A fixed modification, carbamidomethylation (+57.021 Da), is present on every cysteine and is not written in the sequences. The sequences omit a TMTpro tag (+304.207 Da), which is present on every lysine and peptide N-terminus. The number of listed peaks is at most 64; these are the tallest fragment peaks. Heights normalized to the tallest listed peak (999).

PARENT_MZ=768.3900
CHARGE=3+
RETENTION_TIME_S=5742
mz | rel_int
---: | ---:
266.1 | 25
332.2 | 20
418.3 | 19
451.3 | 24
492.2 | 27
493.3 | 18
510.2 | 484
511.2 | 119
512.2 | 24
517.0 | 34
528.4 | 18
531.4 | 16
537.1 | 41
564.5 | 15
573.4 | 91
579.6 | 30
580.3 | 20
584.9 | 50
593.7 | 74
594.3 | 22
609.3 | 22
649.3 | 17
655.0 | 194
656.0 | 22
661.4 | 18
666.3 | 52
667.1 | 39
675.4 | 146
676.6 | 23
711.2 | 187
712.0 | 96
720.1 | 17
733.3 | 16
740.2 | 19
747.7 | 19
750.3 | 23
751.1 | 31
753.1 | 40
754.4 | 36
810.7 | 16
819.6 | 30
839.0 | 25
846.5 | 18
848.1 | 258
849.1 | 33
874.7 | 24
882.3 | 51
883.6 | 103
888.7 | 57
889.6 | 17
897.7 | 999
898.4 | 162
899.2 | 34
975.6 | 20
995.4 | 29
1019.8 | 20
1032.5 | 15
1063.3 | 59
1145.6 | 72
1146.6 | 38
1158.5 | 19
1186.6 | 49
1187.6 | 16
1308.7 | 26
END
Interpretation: IQSNVEGLYLTDGVPFSC [99%]
PTMs: only the fixed ones; Chemical formula: C96[13C]7H160N22[15N]2O33S; Precursor error: +0.3 ppm; Explained intensity: 66%; Bonds covered: 9 of 17; Neutral mass: 2302.148 Da; Residues whose order the peaks leave open: I1-E6, G7-L8, T11-D12, P15-F16
Peak labels: y2+ 266.1, y4-H2O+ 492.2, y4+ 510.2, y4+ isotope 511.2, b8++ 573.4, y5+ 609.3, b9++ 655.0, y6+ 666.3, b10++ 711.2, b11-H2O++ 753.1, b12++ 819.6, b13-H2O++ 839.0, b13++ 848.1, y8+ 882.3, b14++ 897.7, b6+ 975.6, y9+ 995.4, b16++ 1019.8, b17++ 1063.3, b8+ 1145.6, b8+ isotope 1146.6, y10+ 1158.5, b9+ 1308.7

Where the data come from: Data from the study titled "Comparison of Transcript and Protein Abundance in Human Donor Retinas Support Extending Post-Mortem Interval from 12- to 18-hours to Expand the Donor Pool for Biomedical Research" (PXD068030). The material is from Homo sapiens. Experimental condition: material: retina (macular punch inferior to fovea); mixed in multiplex: post-mortem interval 12 h and 18 h, 7 donors; fraction: high pH fraction 25% acetonitrile. The protease here was trypsin. Fragment spectra were generated by CID and measured on Orbitrap Eclipse. Fragment m/z values are accurate only to about 0.5.